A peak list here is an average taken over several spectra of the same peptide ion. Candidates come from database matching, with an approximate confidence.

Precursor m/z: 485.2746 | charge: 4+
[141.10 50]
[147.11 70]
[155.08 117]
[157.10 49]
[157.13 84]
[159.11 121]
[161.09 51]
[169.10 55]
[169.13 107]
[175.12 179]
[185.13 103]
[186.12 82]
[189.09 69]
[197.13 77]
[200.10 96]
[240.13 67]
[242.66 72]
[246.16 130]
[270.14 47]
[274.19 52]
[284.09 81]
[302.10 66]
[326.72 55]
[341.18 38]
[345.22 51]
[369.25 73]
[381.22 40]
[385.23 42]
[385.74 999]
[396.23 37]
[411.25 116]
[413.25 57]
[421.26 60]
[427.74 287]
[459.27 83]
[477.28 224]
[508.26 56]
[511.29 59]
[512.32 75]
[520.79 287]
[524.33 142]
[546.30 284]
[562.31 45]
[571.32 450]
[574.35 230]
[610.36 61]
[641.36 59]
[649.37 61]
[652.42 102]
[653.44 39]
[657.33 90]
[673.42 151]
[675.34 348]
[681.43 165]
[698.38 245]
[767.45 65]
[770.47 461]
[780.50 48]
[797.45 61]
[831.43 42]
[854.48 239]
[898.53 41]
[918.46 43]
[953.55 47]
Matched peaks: 175.12 is y1 | 274.19 is y2 | 411.25 is y3 | 524.33 is y4 | 652.42 is y5 | 326.72 is y5(2+) | 767.45 is y6 | 854.48 is y7 | 427.74 is y7(2+) | 953.55 is y8 | 477.28 is y8(2+) | 520.79 is y9(2+) | 571.32 is y10(2+) | 381.22 is y10(3+) | 649.37 is y12(2+) | 157.10 is b1 | 413.25 is b4 | 512.32 is b5 | 641.36 is b6 | 698.38 is b7 | 797.45 is b8 | 562.31 is y10-18(2+) | 396.23 is b4-17 | 341.18 is b7-17(2+) | 653.44 is y5 13C
Peptide: [Carbamidomethyl]-VAKGVEGVTSVSDKLHVR (0.65); VAK[Carbamidomethyl]GVEGVTSVSDKLHVR (0.30)
Positional isomers that this scan does not fully resolve.
Source protein: Osmotically-inducible protein Y (osmY, P0AFH8)
Taxon: Escherichia coli

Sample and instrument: The sample derives from Escherichia coli. Which fragmentation method? HCD.